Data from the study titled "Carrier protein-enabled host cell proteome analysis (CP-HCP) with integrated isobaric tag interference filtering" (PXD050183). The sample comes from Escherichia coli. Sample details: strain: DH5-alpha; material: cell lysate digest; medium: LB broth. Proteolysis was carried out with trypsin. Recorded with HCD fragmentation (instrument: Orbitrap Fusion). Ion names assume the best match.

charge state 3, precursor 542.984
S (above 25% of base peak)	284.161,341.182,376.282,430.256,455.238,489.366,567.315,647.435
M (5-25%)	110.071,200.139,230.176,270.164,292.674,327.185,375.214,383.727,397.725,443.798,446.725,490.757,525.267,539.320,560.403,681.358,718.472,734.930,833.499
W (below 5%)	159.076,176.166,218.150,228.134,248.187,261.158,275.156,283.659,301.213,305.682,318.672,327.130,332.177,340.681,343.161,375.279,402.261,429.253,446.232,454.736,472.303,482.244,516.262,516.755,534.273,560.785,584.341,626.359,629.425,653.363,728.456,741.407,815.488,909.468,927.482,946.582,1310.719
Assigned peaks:
y1 +K[TMT6plex] 376.282
y2 +I 489.366
y3 +A 560.403
y4 +S 647.435
y5 +A 718.472
y6 +D 833.499
y7 +L 946.582
b1 +[TMT6plex]-A 301.213
b2 +E 430.256
b3 +H 567.315
b3 2+ 284.161
b4 +N 681.358
b4 2+ 341.182
b5 2+ +L 397.725
b6 +D 909.468
b6 2+ 455.238
b7 2+ +A 490.757
b8 2+ +S 534.273
y4-H2O 629.425
y6-H2O 815.488
b3-H2O 2+ 275.156
b4-H2O 2+ 332.177
b6-H2O 2+ 446.232
b6-NH3 2+ 446.725
b7-NH3 2+ 482.244
b8-H2O 2+ 525.267
b9-H2O 2+ 560.785
a2 402.261
a3 539.320
a4 653.363
internal AS 159.076
internal NL-CO 200.139
internal NL 228.134
H immonium 110.071
Best candidate: [TMT6plex]-AEHNLDASAIK[TMT6plex]
How sure: 0.99
Modified residues: a TMT 6/10/11-plex tag on the N-terminus and a TMT 6/10/11-plex tag on K11
Elemental formula: C65[13C]8H121N17[15N]2O22
Theoretical neutral mass: 1625.9143 Da
Matched intensity: 81%
Bond coverage: 10 of 10
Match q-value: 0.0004
Protein's organism: Escherichia coli
Neutral mass: 1625.930 Da
Specificity: one end was not made by the enzyme
Residues whose order the peaks leave open: none